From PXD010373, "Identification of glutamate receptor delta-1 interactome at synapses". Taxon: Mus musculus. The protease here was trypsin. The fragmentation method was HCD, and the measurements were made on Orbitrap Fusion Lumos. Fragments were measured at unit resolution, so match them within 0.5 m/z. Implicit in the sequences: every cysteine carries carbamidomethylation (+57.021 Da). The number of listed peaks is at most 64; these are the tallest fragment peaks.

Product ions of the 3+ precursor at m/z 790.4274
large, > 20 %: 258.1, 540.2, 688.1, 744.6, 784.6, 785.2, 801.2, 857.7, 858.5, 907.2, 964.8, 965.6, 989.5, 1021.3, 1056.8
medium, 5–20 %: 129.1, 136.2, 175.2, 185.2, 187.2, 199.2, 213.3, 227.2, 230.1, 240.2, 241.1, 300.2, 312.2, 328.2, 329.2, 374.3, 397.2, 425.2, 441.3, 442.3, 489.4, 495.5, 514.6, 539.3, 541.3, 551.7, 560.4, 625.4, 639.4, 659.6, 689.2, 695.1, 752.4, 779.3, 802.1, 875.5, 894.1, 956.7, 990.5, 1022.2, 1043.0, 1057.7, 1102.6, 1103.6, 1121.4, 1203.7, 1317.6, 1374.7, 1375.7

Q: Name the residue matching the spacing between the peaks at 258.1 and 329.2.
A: The residue matching the gap of 71.1 is alanine (A), residue mass 71.0.

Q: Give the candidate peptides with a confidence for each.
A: QEAIDVLLLGNTLNSDLADKAR
ID confidence: near certain

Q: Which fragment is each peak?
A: 175.2 y1, 230.1 a2, 240.2 b2-H2O, 258.1 b2, 312.2 b3-NH3, 329.2 b3, 374.3 y3, 425.2 b4-NH3, 489.4 y4, 495.5 y9²⁺, 539.3 b5-H2O, 540.2 b5-NH3, 541.3 b5-NH3+i, 551.7 y10²⁺, 560.4 y5, 625.4 b12-H2O²⁺, 639.4 b6-NH3, 659.6 y12²⁺, 688.1 y13²⁺, 744.6 y14²⁺, 752.4 b7-NH3, 784.6 precursor-H2O³⁺, 801.2 y15²⁺, 857.7 y16²⁺, 875.5 y8, 907.2 y17²⁺, 964.8 y18²⁺, 989.5 y9, 990.5 y9+i, 1021.3 y19²⁺, 1056.8 y20²⁺, 1102.6 y10, 1103.6 y10+i, 1121.4 y21²⁺, 1203.7 y11, 1317.6 y12, 1374.7 y13, 1375.7 y13+i

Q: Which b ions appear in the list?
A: b2 and b3.

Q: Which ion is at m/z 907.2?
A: That's y17²⁺ at m/z 907.2, in other words the last 17 residues (VLLLGNTLNSDLADKAR), charge 2+.

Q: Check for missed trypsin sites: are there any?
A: The missed-cleavage count is 1, with no cut after K20.

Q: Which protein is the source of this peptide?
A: Synaptojanin-1 (Synj1, Q8CHC4), residues 473 to 494.